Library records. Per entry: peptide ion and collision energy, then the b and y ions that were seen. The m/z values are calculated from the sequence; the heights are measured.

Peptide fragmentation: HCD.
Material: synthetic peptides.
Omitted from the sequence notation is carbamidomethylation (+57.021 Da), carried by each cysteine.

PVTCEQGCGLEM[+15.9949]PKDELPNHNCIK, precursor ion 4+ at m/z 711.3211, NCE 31
147.113 34 y1
197.128 100 b2
260.197 11 y2
298.176 39 b3
336.168 19 y5²⁺
393.190 5 y6²⁺
420.228 22 y3
441.716 72 y7²⁺
458.207 21 b4
488.914 9 y12³⁺
498.258 28 y8²⁺
534.270 41 y4
537.925 6 y13³⁺
562.779 7 y9²⁺
580.940 5 y14³⁺
587.249 28 b5
620.293 9 y10²⁺
637.641 5 y16³⁺
671.329 37 y5
684.340 12 y11²⁺
709.992 6 y18³⁺
715.308 17 b6
732.867 63 y12²⁺
752.678 2 y19³⁺
770.338 4 b20³⁺
772.329 11 b7
785.372 22 y6
806.385 20 y13²⁺
849.036 5 y21³⁺
859.863 3 b15²⁺
870.906 18 y14²⁺
882.425 86 y7
882.719 11 y22³⁺
927.448 7 y15²⁺
955.959 25 y16²⁺
980.926 3 b17²⁺
989.382 18 b9
995.509 12 y8
1035.974 7 y17²⁺
1064.485 34 y18²⁺
1102.466 6 b10
1124.552 9 y9
1128.514 11 y19²⁺
1193.035 14 y20²⁺
1231.508 5 b11
1239.579 11 y10
1378.544 5 b12
1464.726 12 y12

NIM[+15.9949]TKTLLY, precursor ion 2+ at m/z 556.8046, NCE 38
182.081 100 y1
228.134 22 b2
295.165 23 y2
375.170 17 b3
476.217 6 b4
604.312 4 b5
637.392 7 y5
705.360 18 b6
738.440 8 y6
818.444 8 b7
885.475 13 y7
931.528 2 b8

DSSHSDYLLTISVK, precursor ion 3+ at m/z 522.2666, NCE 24
147.113 4 y1
203.066 1 b2
246.181 3 y2
274.176 6 y5²⁺
330.718 18 y6²⁺
333.213 15 y3
387.260 3 y7²⁺
396.643 8 b7²⁺
427.157 2 b4
446.297 23 y4
453.185 14 b8²⁺
509.727 5 b9²⁺
514.189 2 b5
547.345 100 y5
560.251 5 b10²⁺
629.216 11 b6
660.429 93 y6
681.867 5 y12²⁺
773.513 8 y7
792.279 84 b7
905.364 61 b8
1018.448 7 b9

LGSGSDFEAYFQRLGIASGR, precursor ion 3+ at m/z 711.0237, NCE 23
171.113 38 b2
258.145 12 b3
517.225 12 b6
552.817 25 y10²⁺
634.349 25 y11²⁺
669.867 50 y12²⁺
734.389 50 y13²⁺
807.923 62 y14²⁺
865.436 50 y15²⁺
908.952 38 y16²⁺
937.463 50 y17²⁺
980.979 75 y18²⁺
1009.490 100 y19²⁺

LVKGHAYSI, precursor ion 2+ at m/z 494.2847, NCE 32
110.071 9 imm. H
132.102 35 y1
213.160 32 b2
219.134 67 y2
303.690 17 b6²⁺
382.197 6 y3
385.221 13 b7²⁺
388.208 16 y7²⁺
428.737 18 b8²⁺
437.743 17 y8²⁺
535.335 19 b5
590.293 11 y5
606.372 41 b6
647.315 12 y6
769.436 30 b7
775.410 100 y7
856.468 16 b8
874.478 28 y8

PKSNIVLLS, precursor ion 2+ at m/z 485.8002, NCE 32
106.050 17 y1
219.134 36 y2
226.155 11 b2
270.661 3 b5²⁺
320.195 5 b6²⁺
332.218 2 y3
376.737 3 b7²⁺
427.230 5 b4
540.314 36 b5
639.382 62 b6
752.466 100 b7
865.551 7 b8

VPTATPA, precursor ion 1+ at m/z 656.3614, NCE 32
187.108 53 y2
197.128 21 b2
288.155 26 y3
298.176 18 b3
369.213 46 b4
470.261 100 b5
557.293 15 y6
567.314 1 b6